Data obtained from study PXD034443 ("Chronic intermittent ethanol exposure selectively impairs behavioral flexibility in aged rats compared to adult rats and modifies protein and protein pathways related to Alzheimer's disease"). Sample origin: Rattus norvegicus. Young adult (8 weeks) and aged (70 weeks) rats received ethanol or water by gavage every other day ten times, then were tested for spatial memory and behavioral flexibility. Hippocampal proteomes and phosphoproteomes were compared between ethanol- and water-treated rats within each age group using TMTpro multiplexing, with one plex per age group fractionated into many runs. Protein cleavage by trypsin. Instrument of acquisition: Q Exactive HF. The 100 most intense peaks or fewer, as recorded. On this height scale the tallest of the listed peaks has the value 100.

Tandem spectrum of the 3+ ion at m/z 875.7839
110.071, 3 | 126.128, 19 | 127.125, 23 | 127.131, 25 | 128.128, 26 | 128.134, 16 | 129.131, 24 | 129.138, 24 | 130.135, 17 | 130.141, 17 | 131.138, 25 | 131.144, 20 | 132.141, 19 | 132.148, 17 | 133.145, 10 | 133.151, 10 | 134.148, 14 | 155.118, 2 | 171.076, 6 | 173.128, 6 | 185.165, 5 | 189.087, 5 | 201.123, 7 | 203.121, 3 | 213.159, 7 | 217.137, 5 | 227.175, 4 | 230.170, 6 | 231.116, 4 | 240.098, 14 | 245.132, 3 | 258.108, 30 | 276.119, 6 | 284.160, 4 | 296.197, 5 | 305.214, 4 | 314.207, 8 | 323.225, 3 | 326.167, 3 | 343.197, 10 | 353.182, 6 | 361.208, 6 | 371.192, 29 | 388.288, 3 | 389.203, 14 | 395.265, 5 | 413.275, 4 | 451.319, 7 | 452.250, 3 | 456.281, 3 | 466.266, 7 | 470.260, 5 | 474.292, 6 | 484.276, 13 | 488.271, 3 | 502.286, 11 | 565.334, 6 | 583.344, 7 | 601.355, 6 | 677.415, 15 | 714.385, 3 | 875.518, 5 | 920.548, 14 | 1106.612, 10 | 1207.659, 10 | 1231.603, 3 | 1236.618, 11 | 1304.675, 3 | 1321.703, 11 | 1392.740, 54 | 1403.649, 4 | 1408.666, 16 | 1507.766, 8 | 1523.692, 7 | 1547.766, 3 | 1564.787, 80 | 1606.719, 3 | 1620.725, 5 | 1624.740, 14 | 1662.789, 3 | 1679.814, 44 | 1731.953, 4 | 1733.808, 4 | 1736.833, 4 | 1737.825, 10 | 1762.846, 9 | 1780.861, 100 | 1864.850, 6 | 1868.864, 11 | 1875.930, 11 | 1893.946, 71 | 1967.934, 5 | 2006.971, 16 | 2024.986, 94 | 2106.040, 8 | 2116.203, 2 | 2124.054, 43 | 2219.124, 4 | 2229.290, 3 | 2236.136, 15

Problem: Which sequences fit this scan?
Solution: STSILVMLTDGDANTGESRPEK(tmtpro) [confident, 99%]

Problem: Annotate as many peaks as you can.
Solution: 126.128 is reporter; 127.125 is reporter; 127.131 is reporter; 128.128 is reporter; 128.134 is reporter; 129.131 is reporter; 129.138 is reporter; 130.135 is reporter; 130.141 is reporter; 131.138 is reporter; 131.144 is reporter; 132.141 is reporter; 132.148 is reporter; 133.145 is reporter; 133.151 is reporter; 134.148 is reporter; 171.076 is b(2)-H2O; 173.128 is int(SI-CO); 185.165 is int(LV-CO); 189.087 is b(2); 201.123 is int(SI); 203.121 is int(VM-CO); 213.159 is int(LV); 217.137 is int(ML-CO); 227.175 is int(IL); 231.116 is int(VM); 245.132 is int(ML); 258.108 is b(3)-H2O; 276.119 is b(3); 296.197 is int(SIL-H2O); 305.214 is cleaved tag; 314.207 is int(SIL); 361.208 is a(4); 371.192 is b(4)-H2O; 389.203 is b(4); 413.275 is int(SILV); 451.319 is y(1); 474.292 is a(5); 484.276 is b(5)-H2O; 502.286 is b(5); 583.344 is b(6)-H2O; 601.355 is b(6); 677.415 is y(3); 714.385 is b(7)-H2O; 920.548 is y(5); 1106.612 is y(7); 1207.659 is y(8); 1304.675 is y(9)-NH3; 1321.703 is y(9); 1392.740 is y(10); 1507.766 is y(11); 1547.766 is y(12)-NH3; 1564.787 is y(12); 1662.789 is y(13)-NH3; 1679.814 is y(13); 1762.846 is y(14)-H2O; 1780.861 is y(14); 1875.930 is y(15)-H2O; 1893.946 is y(15); 2006.971 is y(16)-H2O; 2024.986 is y(16); 2106.040 is y(17)-H2O; 2124.054 is y(17); 2219.124 is y(18)-H2O